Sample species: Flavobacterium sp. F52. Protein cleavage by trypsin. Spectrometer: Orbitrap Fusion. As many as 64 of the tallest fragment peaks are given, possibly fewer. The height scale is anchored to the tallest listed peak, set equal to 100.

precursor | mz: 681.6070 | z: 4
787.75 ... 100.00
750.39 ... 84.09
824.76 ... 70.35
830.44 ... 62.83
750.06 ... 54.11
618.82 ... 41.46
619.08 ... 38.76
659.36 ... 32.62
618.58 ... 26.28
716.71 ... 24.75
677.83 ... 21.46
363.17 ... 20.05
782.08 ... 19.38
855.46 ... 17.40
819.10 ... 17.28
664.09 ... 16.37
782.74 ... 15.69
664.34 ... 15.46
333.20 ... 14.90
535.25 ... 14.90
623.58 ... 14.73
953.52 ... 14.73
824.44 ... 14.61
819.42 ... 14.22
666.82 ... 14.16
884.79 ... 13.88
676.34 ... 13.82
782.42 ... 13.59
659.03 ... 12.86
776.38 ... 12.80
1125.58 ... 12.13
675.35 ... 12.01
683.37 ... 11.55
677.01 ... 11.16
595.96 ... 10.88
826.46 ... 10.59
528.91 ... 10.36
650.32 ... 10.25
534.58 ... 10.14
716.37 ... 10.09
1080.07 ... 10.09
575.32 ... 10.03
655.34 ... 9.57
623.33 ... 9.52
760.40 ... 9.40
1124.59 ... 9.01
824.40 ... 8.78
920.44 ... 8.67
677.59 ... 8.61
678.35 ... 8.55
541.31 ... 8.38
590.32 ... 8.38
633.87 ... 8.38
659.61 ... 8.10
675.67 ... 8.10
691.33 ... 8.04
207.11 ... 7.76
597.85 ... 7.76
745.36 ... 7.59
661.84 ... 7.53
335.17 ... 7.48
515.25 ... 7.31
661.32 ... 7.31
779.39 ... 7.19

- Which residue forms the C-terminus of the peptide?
  K, that is, lysine.

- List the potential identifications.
  AYQLTGDHKTDLDAIKQHIEIWK
Estimated probability: 99%

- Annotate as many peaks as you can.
  a2+ 207.11, y2+ 333.20, a3+ 335.17, b3+ 363.17, y8++ 541.31, y4+ 575.32, y9++ 597.85, y16+++ 659.03, y18+++ 716.37, y18+++ isotope 716.71, y19+++ 750.06, y19+++ isotope 750.39, y20+++ 787.75, y21+++ 830.44, y14++ 855.46, y22+++ 884.79, y7+ 953.52, y19++ 1124.59

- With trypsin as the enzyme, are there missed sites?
  2 skipped, after K9 and K16.

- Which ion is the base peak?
  The signal at m/z 787.75 corresponds to y20+++, namely the last 20 residues (LTGDHKTDLDAIKQHIEIWK), charge 3+.

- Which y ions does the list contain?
  y2, y4, y7, y8, y9, y14, y16, y18, y19, y20, y21 and y22.

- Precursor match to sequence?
  m/z (calc) = 681.6092; error = -3.3 ppm.